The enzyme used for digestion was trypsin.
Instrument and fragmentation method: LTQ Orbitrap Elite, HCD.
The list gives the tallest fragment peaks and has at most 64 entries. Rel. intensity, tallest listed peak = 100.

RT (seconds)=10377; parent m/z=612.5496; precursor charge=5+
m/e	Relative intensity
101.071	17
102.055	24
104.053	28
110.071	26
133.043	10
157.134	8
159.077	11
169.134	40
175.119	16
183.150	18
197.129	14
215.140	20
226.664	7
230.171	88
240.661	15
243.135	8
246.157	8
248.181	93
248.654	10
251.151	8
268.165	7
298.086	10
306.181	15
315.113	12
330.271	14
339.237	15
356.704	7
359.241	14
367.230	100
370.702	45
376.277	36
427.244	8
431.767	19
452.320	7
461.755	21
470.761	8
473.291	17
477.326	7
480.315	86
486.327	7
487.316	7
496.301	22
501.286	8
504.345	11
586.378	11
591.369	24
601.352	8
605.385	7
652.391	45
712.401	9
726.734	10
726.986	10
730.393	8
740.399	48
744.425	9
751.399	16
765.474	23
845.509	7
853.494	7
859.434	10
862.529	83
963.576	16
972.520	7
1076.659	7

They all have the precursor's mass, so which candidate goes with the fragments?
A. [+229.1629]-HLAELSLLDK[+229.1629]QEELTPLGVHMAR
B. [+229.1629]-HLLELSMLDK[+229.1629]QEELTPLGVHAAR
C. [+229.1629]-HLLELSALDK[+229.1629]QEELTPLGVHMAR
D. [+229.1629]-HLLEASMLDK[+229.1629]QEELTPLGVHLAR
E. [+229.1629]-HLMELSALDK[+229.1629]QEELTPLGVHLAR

E - [+229.1629]-HLMELSALDK[+229.1629]QEELTPLGVHLAR. How many b and y ions does each candidate match? 5 for A, 5 for B, 5 for C, 14 for D and 19 for E.

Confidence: 0.99
Fragment matches: 101.071 (imm(Q)) | 102.055 (imm(E)) | 104.053 (imm(M)) | 110.071 (imm(H)) | 159.077 (internal SA) | 175.119 (y1) | 197.129 (internal LT-H2O) | 215.140 (internal LT) | 230.171 (whole tag) | 240.661 (b2^2) | 243.135 (internal EL) | 246.157 (y2) | 248.654 (y4^2) | 251.151 (internal HL) | 268.165 (internal PLG) | 306.181 (b3^2) | 339.237 (a1) | 359.241 (y3) | 367.230 (b1) | 370.702 (b4^2) | 427.244 (b5^2) | 431.767 (y8^2) | 452.320 (a2) | 461.755 (b6-H2O^2) | 470.761 (b6^2) | 473.291 (y9-H2O^2) | 480.315 (b2) | 486.327 (internal K[+229.1629]Q) | 496.301 (y4) | 586.378 (internal LDK[+229.1629]) | 601.352 (internal DK[+229.1629]Q) | 652.391 (y6) | 712.401 (a4) | 730.393 (internal DK[+229.1629]QE) | 740.399 (b4) | 765.474 (y7) | 845.509 (y8-NH3) | 862.529 (y8) | 963.576 (y9) | 1076.659 (y10)